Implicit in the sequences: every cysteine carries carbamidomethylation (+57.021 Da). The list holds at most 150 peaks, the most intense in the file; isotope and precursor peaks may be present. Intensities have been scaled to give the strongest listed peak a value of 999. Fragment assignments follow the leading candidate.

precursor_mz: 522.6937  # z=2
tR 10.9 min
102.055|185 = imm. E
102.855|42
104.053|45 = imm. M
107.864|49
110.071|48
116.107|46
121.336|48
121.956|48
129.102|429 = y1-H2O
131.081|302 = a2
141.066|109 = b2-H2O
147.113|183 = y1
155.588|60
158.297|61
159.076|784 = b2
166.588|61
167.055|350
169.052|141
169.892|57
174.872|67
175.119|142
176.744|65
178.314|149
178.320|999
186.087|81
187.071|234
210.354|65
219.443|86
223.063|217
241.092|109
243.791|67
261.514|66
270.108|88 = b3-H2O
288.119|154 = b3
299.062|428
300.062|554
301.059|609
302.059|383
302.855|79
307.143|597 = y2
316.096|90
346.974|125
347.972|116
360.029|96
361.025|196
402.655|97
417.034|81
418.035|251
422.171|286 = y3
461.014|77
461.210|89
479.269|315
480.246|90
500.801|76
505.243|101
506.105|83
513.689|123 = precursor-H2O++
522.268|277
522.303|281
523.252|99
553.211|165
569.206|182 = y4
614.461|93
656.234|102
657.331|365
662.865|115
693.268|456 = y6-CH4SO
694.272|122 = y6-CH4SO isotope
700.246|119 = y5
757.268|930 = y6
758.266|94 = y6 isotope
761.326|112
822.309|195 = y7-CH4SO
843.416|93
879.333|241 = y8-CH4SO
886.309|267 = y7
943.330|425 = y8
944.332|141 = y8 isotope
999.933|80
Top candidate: TGEGMM[Oxidation]DCK
Match confidence: 0.60
Not ruled out: TGEGM[Oxidation]MDCK (0.40)
The site of the modification is ambiguous.
Observed mass: 1043.373 Da

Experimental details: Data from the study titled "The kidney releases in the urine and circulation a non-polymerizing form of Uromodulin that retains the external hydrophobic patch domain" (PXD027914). Sample conditions: organism: Homo sapiens; method: Orbitrap Fusion Lumos, trypsin digest, EThcD. Proteins were cut into peptides with trypsin. The experiment used HCD for fragmentation.